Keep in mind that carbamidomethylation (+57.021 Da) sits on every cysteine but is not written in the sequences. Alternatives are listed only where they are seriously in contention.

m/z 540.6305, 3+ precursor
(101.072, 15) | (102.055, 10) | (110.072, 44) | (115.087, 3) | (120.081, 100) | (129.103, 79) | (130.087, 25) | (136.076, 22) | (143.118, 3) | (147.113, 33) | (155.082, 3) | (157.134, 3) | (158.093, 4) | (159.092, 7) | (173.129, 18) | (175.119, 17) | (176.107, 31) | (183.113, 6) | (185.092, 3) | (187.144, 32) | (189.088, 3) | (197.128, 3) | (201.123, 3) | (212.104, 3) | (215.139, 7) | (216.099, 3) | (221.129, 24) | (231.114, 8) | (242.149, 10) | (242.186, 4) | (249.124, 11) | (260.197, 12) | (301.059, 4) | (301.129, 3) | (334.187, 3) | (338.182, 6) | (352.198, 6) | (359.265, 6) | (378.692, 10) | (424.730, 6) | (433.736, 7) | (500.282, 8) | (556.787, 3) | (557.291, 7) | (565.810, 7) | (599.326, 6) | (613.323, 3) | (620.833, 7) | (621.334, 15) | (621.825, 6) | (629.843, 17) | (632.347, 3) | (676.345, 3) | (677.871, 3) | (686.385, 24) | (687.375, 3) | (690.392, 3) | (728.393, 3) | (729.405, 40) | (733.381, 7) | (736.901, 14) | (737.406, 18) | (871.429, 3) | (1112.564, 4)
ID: FTIQNEKREDVLK
Confidence: very strong
Mods: none
Precursor error: +1.1 ppm
Cleavages seen: 7 of 12
From protein: Phospholipid scramblase 1 (PLSCR1, O15162)
Position in protein: 217-229
Species: Homo sapiens
Stretches of unproven order: N5-D10
Peak identities:
Q immonium 101.072
E immonium 102.055
F immonium 120.081
y1-18 129.103
y1-17 130.087
y1 147.113
int. TI-28 187.144
int. TI-18 197.128
int. TI 215.139
a2 221.129
b2-18 231.114
int. IQ 242.149
y2-18 242.186
b2 249.124
y2 260.197
y3 359.265
b8-18^2 500.282
y9-17^2 557.291
y9^2 565.810
y10-18^2 620.833
y10-17^2 621.334
y10^2 629.843
y11-17^2 677.871
y11^2 686.385
b12-18^2 728.393
y12^2 736.901
y12^2 M+1 737.406

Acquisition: Source species: Homo sapiens. Sample details: material: peripheral blood mononuclear cells; treatment: inflammatory stimulation plus dexamethasone; extract: cytoplasmic proteins. Proteolytic enzyme: trypsin. Precursors were fragmented using HCD.